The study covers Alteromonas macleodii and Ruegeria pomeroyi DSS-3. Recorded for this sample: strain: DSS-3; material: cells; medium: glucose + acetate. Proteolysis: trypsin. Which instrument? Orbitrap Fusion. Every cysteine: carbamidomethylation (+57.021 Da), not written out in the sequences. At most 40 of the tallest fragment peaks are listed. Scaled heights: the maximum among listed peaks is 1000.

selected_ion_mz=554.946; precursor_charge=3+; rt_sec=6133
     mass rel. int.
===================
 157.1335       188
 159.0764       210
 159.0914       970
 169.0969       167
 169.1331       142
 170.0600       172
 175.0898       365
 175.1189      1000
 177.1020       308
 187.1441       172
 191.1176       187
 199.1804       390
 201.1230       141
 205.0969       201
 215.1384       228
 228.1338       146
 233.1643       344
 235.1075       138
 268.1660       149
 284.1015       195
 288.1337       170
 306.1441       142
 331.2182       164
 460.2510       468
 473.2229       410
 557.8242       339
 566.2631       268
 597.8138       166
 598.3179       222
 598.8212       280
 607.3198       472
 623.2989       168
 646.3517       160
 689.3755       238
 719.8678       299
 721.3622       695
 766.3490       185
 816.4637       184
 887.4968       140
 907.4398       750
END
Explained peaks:
y1+ 175.1189
y2+ 331.2182
y8++ 473.2229
y9++ 566.2631
b2+ 205.0969
b3+ 306.1441
y12-NH3++ 721.3622
b3-H2O+ 288.1337
a2+ 177.1020
imm. W 159.0914
First choice: GFTLIWPTGDEDRR
Assignment confidence: 90%
Alternatives: n/a
Molecular formula: C74H111N21O23 | Calculated mass: 1661.8162 Da | Backbone bonds with an ion: 6 of 13 | From protein: Peptidoglycan binding domain protein (SPO1354, Q5LTQ9) | Protein positions: 387-400 | Protein's organism: Ruegeria pomeroyi | Neutral mass: 1661.816 Da | Residues the ladder does not order: G1-F2, P7-D12